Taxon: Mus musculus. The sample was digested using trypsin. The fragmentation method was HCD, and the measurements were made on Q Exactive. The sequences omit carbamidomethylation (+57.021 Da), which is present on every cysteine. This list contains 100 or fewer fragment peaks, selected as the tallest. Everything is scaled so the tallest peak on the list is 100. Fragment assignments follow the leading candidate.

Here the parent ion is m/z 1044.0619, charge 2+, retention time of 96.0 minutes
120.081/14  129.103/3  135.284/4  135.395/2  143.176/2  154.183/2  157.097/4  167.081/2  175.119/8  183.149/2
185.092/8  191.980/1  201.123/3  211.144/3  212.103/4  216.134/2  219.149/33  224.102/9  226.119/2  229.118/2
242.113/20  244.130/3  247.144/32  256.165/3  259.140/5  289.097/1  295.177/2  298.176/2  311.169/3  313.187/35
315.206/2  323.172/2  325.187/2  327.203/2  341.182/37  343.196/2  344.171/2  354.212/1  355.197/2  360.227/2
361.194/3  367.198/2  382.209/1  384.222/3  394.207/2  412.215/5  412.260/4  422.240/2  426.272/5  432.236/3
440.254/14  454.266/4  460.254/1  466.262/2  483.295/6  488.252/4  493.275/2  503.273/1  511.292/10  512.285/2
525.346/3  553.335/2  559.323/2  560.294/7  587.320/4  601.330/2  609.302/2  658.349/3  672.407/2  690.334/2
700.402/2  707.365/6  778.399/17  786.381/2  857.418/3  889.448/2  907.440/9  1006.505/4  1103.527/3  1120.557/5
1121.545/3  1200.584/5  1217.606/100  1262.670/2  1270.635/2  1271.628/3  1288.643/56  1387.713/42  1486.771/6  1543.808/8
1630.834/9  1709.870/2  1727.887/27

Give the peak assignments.
- imm(F), 120.081
- internal GV-CO, 129.103
- internal GV, 157.097
- internal PS-H2O, 167.081
- y1+, 175.119
- internal LP-CO, 183.149
- internal PS, 185.092
- internal VE-CO, 201.123
- internal LP, 211.144
- internal PN, 212.103
- a2+, 219.149
- internal PSG-H2O, 224.102
- internal SGV-H2O, 226.119
- internal VE, 229.118
- internal PSG, 242.113
- internal SGV, 244.130
- b2+, 247.144
- internal GVV, 256.165
- internal LPS, 298.176
- internal PNV, 311.169
- internal GVVA, 327.203
- internal PSGV, 341.182
- internal SGVV, 343.196
- y2-NH3+, 344.171
- internal LPSG, 355.197
- b3+, 360.227
- y2+, 361.194
- internal VAPN, 382.209
- y3+, 432.236
- y4+, 503.273
- y5+, 560.294
- b6+, 601.330
- y11++, 609.302
- a7+, 672.407
- y6-NH3+, 690.334
- b7+, 700.402
- y6+, 707.365
- y7+, 778.399
- y8+, 907.440
- y9+, 1006.505
- y10-NH3+, 1103.527
- y10+, 1120.557
- y11-NH3+, 1200.584
- y11+, 1217.606
- y12-H2O+, 1270.635
- y12-NH3+, 1271.628
- y12+, 1288.643
- y13+, 1387.713
- y14+, 1486.771
- y15+, 1543.808
- y16+, 1630.834
- y17+, 1727.887

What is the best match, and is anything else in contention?
FVLPSGVVAPNVEAFGAAWR
Match confidence: secure
Runners-up: n/a

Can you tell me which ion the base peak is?
Assignment for m/z 1217.606: y11+, i.e. the last 11 residues (PNVEAFGAAWR), charge 1+.